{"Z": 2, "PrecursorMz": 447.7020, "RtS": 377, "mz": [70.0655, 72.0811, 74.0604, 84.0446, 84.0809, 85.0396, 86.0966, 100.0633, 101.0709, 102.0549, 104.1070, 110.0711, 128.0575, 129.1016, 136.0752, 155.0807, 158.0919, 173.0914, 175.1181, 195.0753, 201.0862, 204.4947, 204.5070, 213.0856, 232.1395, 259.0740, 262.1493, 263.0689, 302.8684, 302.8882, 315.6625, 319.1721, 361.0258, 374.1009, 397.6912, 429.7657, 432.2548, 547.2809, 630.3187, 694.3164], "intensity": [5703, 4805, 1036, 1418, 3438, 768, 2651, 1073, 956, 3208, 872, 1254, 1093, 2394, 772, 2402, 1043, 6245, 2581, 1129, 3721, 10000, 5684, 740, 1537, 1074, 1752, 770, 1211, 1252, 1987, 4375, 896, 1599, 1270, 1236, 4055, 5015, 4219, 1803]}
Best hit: AEM[+15.9949]DLSGR - 0.99
PTMs: oxidation on M3 | Chemical formula: C34H59N11O15S | Theoretical neutral mass: 893.3913 Da | Intensity explained: 42% | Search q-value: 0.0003 | Source protein: Coagulation factor XIII A chain (F13a1, Q8BH61) | Position in protein: 246-253 | Taxon: Mus musculus | Measured neutral mass: 893.389 Da
Matched peaks: 84.04 imm E-H2O | 86.10 imm L/I | 102.05 imm E | 158.09 y1-NH3 | 173.09 a2 | 175.12 y1 | 201.09 b2 | 232.14 y2 | 319.17 y3 | 432.25 y4 | 547.28 y5 | 630.32 y6-CH4SO | 694.32 y6

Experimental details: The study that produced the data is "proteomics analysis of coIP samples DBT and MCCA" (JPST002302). The sample material stems from Mus musculus. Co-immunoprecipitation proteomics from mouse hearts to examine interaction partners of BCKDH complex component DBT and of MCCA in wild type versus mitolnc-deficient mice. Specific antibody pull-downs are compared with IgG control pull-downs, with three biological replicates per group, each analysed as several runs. Conditions of this sample: genotype: wild type; treatment: IgG control pull-down. The digesting enzyme was trypsin. Precursors were fragmented using HCD; instrument: Q Exactive.